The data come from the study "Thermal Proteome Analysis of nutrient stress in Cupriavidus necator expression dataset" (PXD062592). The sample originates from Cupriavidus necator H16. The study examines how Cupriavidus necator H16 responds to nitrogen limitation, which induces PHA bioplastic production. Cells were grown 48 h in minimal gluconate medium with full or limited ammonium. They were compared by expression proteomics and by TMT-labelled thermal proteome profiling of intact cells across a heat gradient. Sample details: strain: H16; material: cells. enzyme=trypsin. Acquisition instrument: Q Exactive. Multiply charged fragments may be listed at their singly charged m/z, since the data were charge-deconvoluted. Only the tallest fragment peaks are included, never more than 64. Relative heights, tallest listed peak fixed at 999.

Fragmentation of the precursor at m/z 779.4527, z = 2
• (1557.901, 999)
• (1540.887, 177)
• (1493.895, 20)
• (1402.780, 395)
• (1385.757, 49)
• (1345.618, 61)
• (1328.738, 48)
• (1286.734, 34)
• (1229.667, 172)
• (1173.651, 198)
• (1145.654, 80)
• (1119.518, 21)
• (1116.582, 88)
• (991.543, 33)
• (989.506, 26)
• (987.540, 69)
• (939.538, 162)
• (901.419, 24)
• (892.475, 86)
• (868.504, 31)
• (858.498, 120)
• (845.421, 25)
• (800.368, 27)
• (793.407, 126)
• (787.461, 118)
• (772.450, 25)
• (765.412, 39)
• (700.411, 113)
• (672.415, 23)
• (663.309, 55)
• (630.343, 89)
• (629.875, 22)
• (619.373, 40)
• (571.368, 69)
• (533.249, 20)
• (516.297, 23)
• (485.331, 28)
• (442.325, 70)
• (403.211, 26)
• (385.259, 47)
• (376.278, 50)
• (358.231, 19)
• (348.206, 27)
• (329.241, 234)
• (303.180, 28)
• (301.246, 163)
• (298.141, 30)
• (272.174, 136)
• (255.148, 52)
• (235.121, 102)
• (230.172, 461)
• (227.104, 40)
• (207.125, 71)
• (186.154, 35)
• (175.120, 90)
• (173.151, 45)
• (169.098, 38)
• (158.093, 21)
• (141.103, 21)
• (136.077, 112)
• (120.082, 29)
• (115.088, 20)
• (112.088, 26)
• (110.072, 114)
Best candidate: [TMT6plex]-VIEEAPAPHIPR
How sure: weak
Other possibilities: [TMT6plex]-VLEEAPAPHIPR (weak)
These differ only by I and L, which have the same mass.
Marked peaks (first sequence):
• (1557.901, 999) (p)
• (1540.887, 177) (unassigned)
• (1493.895, 20) (unassigned)
• (1402.780, 395) (unassigned)
• (1385.757, 49) (unassigned)
• (1345.618, 61) (unassigned)
• (1328.738, 48) (unassigned)
• (1286.734, 34) (b10)
• (1229.667, 172) (y11)
• (1173.651, 198) (b9)
• (1145.654, 80) (a9)
• (1119.518, 21) (unassigned)
• (1116.582, 88) (y10)
• (991.543, 33) (unassigned)
• (989.506, 26) (unassigned)
• (987.540, 69) (y9)
• (939.538, 162) (b7)
• (901.419, 24) (unassigned)
• (892.475, 86) (unassigned)
• (868.504, 31) (b6)
• (858.498, 120) (y8)
• (845.421, 25) (unassigned)
• (800.368, 27) (unassigned)
• (793.407, 126) (unassigned)
• (787.461, 118) (y7)
• (772.450, 25) (unassigned)
• (765.412, 39) (unassigned)
• (700.411, 113) (b4)
• (672.415, 23) (a4)
• (663.309, 55) (unassigned)
• (630.343, 89) (unassigned)
• (629.875, 22) (unassigned)
• (619.373, 40) (y5)
• (571.368, 69) (b3)
• (533.249, 20) (unassigned)
• (516.297, 23) (internal PAPHI)
• (485.331, 28) (unassigned)
• (442.325, 70) (b2)
• (403.211, 26) (internal PAPH)
• (385.259, 47) (y3)
• (376.278, 50) (unassigned)
• (358.231, 19) (unassigned)
• (348.206, 27) (internal PHI)
• (329.241, 234) (b1)
• (303.180, 28) (unassigned)
• (301.246, 163) (a1)
• (298.141, 30) (internal EAP)
• (272.174, 136) (y2)
• (255.148, 52) (y2-NH3)
• (235.121, 102) (unassigned)
• (230.172, 461) (cleaved tag)
• (227.104, 40) (unassigned)
• (207.125, 71) (unassigned)
• (186.154, 35) (unassigned)
• (175.120, 90) (y1)
• (173.151, 45) (unassigned)
• (169.098, 38) (unassigned)
• (158.093, 21) (y1-NH3)
• (141.103, 21) (unassigned)
• (136.077, 112) (unassigned)
• (120.082, 29) (unassigned)
• (115.088, 20) (unassigned)
• (112.088, 26) (immonium R-NH3)
• (110.072, 114) (immonium H)